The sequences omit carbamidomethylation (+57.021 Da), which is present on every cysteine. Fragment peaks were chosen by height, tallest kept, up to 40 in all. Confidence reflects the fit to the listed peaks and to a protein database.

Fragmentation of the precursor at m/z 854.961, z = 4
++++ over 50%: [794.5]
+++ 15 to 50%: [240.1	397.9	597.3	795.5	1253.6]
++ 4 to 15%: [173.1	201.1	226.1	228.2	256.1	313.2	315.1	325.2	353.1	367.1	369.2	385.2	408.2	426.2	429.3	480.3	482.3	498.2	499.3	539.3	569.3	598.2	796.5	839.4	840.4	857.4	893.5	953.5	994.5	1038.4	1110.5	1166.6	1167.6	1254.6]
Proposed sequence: no confident match

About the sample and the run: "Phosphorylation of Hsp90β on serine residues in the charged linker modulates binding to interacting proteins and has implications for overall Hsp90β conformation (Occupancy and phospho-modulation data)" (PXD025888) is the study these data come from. The origin of the sample is Homo sapiens. Mass spectrometer: Orbitrap Fusion. MS2 resolution: low (0.5 m/z tolerance).